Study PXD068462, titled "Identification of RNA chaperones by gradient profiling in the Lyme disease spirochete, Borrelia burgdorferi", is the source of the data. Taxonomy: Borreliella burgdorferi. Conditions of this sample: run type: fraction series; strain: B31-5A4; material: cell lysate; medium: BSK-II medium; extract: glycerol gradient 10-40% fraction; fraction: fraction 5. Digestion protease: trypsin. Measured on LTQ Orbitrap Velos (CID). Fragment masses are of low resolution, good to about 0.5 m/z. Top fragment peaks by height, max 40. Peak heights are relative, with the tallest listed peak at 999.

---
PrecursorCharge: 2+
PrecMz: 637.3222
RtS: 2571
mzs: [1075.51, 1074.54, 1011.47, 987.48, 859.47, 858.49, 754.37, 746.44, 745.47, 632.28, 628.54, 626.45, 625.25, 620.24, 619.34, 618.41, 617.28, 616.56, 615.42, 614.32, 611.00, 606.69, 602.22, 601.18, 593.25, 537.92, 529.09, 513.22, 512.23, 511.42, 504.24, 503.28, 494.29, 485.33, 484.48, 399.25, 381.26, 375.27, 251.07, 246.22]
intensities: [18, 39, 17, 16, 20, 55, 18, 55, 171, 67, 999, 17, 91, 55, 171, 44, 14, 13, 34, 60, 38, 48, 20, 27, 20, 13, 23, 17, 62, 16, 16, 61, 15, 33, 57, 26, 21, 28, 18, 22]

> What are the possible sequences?
- QASEIIEQEAR - 0.99

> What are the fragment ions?
y2 at 246.22 | y3 at 375.27 | b4-17 at 399.25 | y4 at 503.28 | y4 iso1 at 504.24 | b5-17 at 512.23 | b5-17 iso1 at 513.22 | b6-17 at 625.25 | b6-17 iso1 at 626.45 | prec-18^2+ at 628.54 | y5 at 632.28 | y6 at 745.47 | y6 iso1 at 746.44 | b7-17 at 754.37 | y7 at 858.49 | y7 iso1 at 859.47 | b9-17 at 1011.47 | y9 at 1074.54 | y9 iso1 at 1075.51

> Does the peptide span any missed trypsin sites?
None.